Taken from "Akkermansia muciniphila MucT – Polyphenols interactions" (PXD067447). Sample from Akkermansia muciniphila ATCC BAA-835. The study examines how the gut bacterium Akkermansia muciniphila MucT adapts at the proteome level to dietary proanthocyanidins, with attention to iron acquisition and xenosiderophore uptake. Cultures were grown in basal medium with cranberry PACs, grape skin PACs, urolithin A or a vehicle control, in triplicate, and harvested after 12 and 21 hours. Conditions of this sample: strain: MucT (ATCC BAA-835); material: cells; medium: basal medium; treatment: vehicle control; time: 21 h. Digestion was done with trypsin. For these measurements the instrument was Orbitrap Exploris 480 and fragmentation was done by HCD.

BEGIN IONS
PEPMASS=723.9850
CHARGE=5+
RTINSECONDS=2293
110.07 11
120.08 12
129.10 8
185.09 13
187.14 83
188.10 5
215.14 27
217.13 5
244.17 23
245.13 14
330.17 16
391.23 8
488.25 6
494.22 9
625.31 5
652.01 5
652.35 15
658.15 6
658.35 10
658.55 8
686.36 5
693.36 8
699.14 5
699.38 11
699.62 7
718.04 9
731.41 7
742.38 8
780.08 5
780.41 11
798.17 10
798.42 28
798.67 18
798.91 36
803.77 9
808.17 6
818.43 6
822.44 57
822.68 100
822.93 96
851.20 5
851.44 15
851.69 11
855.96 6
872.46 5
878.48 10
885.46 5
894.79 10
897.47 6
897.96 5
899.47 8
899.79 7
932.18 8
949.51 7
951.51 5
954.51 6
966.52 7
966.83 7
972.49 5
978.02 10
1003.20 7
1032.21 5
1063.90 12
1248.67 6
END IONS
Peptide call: TLDPPSPDVRMHLLHLIASHHGELAFGSPVFPK
P(correct): 0.90
Other contenders: none
Mods: none | Molecular formula: C166H255N45O44S | Theoretical neutral mass: 3614.8820 Da | Intensity explained: 30% | Bond coverage: 11 of 32 | Species: Akkermansia muciniphila | Observed mass: 3614.889 Da
Labelled peaks: [(244.17, "y(2)"), (391.23, "y(3)"), (731.41, "y(7)"), (878.48, "y(8)"), (949.51, "y(9)"), (1248.67, "y(12)"), (693.36, "y(13)++"), (897.47, "y(17)++"), (1063.90, "y(29)+++"), (658.15, "y(30)^5"), (215.14, "b(2)"), (330.17, "b(3)"), (129.10, "y(1)-H2O"), (187.14, "a(2)"), (110.07, "imm(H)"), (120.08, "imm(F)"), (658.35, "y(30)^5 isotope"), (658.55, "y(30)^5 2nd isotope")]